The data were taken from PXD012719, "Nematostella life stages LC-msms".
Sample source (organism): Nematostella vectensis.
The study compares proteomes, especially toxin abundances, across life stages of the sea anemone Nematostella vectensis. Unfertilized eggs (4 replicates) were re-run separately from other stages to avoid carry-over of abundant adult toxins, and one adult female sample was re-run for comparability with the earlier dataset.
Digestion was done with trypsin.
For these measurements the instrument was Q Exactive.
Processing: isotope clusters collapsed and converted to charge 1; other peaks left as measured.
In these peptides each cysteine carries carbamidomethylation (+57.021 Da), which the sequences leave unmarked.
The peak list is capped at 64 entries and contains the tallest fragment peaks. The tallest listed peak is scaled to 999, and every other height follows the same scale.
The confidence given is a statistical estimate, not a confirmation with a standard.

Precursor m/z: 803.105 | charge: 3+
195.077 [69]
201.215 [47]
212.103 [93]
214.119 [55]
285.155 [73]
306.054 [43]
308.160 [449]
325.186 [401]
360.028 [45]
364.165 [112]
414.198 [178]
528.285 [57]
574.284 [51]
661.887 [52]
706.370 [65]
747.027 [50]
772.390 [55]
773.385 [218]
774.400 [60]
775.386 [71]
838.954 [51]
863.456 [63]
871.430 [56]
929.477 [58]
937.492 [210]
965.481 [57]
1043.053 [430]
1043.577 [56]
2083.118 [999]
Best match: NPIPLFGICLGHQLLSLAVGCK
ID confidence: 60%
Not ruled out: none of these (40%)
Fragment matches:
195.08 b2-NH3+
212.10 b2+
308.16 b3-NH3+
325.19 b3+
364.17 y3+
863.46 y16++
2083.12 y19+